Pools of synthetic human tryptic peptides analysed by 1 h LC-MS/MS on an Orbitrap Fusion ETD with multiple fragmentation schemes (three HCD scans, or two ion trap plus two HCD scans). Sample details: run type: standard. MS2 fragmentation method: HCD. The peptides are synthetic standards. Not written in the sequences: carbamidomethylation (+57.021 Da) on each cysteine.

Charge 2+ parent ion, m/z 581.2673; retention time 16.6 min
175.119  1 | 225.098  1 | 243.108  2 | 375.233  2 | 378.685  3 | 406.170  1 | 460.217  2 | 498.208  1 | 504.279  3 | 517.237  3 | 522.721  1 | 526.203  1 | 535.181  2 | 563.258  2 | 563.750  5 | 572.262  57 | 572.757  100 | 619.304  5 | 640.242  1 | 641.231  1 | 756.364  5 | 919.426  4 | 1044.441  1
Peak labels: 572.757 precursor-NH3²⁺, 572.262 precursor-H2O²⁺, 756.364 y6, 619.304 y5, 919.426 y7, 378.685 y6²⁺, 504.279 y4, 517.237 y8²⁺, 460.217 y7²⁺, 243.108 b2, 375.233 y3, 641.231 b5-NH3, 175.119 y1, 526.203 b4-NH3, 225.098 b2-H2O, 640.242 b5-H2O, 406.170 b3
Peptide call: QNYHDELSR [secure, 99%]
Mods: none
Theoretical neutral mass: 1160.5210 Da
Explained intensity: 94%
Bonds covered: 7 of 8
Precursor neutral mass: 1160.520 Da
Stretches of unproven order: L7-S8